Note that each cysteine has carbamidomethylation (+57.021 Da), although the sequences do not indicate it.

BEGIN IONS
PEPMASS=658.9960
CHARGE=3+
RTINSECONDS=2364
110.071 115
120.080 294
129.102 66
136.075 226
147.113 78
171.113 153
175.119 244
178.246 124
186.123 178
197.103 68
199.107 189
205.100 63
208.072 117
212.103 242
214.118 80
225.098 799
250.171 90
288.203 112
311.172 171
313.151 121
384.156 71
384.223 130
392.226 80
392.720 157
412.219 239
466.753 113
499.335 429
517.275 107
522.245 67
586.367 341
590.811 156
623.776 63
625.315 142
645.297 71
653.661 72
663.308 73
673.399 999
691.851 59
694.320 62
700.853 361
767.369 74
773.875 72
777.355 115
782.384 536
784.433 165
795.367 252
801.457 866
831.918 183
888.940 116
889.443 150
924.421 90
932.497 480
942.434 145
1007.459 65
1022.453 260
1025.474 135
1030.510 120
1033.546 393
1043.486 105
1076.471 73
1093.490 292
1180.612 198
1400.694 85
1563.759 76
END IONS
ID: TPNVYGYFTMQSSPVKR
Conf.: 0.99
Formula: C89H135N23O26S
Theoretical neutral mass: 1973.9669 Da
Error: -0.4 ppm
Intensity explained: 78%
Cleavages seen: 13 of 16
Precursor neutral mass: 1973.966 Da
Order taken from the database: G6-Y7, P14-K16
Explained peaks: immonium F 120.080, immonium Y 136.075, a2 171.113, y1 175.119, internal-NV-CO 186.123, b2 199.107, internal-PN 212.103, internal-NV 214.118, y4^2+ 250.171, internal-PNV 311.172, b3 313.151, internal-YGY 384.156, a4 384.223, y7-H2O^2+ 392.226, y7-NH3^2+ 392.720, b4 412.219, y8^2+ 466.753, y4 499.335, y9^2+ 517.275, y5 586.367, y10^2+ 590.811, y16^3+ 625.315, y6 673.399, y12-H2O^2+ 691.851, internal-PNVYGY 694.320, y12^2+ 700.853, a7 767.369, y13-NH3^2+ 773.875, b7-H2O 777.355, y13^2+ 782.384, y7-NH3 784.433, b7 795.367, y7 801.457, y14^2+ 831.918, y15^2+ 888.940, y15^2+ isotope 889.443, b8-H2O 924.421, y8 932.497, b8 942.434, b9-H2O 1025.474, y9 1033.546, b9 1043.486, y10 1180.612, y12 1400.694, y13 1563.759

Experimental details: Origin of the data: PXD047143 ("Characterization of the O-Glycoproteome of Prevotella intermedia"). Taxonomy: Prevotella intermedia ATCC 25611 = DSM 20706. The sample: strain: ATCC 25611. Proteolysis: trypsin. For these measurements the instrument was Orbitrap Fusion Lumos.